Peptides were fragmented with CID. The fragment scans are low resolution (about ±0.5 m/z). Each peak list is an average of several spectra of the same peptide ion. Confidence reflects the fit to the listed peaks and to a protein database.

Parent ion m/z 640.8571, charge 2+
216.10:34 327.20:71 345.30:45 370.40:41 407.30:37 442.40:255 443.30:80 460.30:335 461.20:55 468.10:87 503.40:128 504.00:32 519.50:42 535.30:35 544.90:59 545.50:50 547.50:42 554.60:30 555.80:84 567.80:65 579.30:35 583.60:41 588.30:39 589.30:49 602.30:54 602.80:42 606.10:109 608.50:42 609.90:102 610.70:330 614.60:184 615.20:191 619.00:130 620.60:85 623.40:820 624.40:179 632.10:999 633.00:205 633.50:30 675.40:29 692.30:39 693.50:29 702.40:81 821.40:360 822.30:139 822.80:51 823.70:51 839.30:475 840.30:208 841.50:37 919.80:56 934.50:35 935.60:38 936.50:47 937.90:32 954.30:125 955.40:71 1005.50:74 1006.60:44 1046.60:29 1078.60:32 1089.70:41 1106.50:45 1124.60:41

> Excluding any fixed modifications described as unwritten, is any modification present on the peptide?
No modification to report.

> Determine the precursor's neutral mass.
Applying (m/z − 1.00728) × 2 yields 1279.700 Da.

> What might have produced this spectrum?
1) GLRDHIELATR - firm

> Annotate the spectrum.
* 327.20 = b3
* 442.40 = b4 or y4-H2O
* 460.30 = y4
* 461.20 = y4 isotope
* 503.40 = b9²⁺
* 555.80 = y9²⁺
* 579.30 = b5
* 589.30 = y5
* 632.10 = parent-H2O²⁺
* 675.40 = b6-NH3
* 692.30 = b6
* 702.40 = y6
* 821.40 = b7
* 822.30 = b7 isotope
* 839.30 = y7
* 840.30 = y7 isotope
* 934.50 = b8
* 936.50 = y8-H2O
* 954.30 = y8
* 955.40 = y8 isotope
* 1005.50 = b9
* 1006.60 = b9 isotope
* 1078.60 = a10
* 1106.50 = b10

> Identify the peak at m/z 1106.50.
Peak at m/z 1106.50, assigned b10: the first 10 residues (GLRDHIELAT), charge 1+.

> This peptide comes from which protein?
Anaerobic glycerol-3-phosphate dehydrogenase subunit C (glpC, P0A996), residues 262 to 272.